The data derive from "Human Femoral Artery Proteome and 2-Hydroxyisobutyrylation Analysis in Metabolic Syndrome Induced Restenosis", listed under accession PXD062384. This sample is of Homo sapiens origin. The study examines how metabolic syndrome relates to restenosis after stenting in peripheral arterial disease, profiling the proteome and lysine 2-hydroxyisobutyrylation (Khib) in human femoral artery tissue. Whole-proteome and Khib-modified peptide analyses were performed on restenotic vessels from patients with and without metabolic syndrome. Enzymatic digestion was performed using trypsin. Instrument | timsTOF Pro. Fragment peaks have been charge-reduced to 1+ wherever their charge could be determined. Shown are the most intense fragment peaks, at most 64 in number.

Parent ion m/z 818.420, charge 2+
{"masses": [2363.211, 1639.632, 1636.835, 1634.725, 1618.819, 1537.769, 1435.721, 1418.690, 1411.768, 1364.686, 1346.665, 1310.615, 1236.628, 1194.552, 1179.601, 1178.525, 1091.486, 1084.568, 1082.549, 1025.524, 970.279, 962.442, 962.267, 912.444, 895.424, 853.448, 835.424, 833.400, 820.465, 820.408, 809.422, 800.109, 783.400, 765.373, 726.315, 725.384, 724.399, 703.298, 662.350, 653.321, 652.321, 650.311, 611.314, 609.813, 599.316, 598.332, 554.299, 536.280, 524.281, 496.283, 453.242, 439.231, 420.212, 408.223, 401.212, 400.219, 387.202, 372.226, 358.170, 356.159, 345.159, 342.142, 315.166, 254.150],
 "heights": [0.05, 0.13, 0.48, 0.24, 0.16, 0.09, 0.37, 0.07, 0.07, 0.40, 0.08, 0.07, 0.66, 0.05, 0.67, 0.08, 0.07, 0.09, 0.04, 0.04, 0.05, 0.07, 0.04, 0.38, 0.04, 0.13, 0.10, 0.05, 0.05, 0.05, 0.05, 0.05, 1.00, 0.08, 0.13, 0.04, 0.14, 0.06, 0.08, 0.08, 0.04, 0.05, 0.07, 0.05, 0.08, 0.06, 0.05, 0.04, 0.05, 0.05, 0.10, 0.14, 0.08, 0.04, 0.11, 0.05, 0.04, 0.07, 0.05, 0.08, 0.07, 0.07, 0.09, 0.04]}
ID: VTAQGPGLEPSGNIAN[-17.0265]K, 55% or VTAQGPGLEPSGN[-17.0265]IANK, 20% or other, 25%
Localization is not certain.
Measured neutral mass: 1634.825 Da
Identified fragments, taking the likeliest candidate: 254.15 is b3-H2O; 315.17 is y3; 356.16 is internal-PSGN; 358.17 is internal-TAQG; 372.23 is a4; 400.22 is b4; 439.23 is b5-H2O; 536.28 is b6-H2O; 554.30 is b6; 599.32 is y6; 609.81 is y13-H2O^2+; 611.31 is b7; 724.40 is b8; 783.40 is y8; 809.42 is precursor-H2O^2+; 835.42 is b9-H2O; 853.45 is b9; 895.42 is y9-NH3; 912.44 is y9; 1025.52 is y10; 1082.55 is y11; 1179.60 is y12; 1236.63 is y13; 1346.67 is y14-H2O; 1364.69 is y14; 1418.69 is y15-NH3; 1435.72 is y15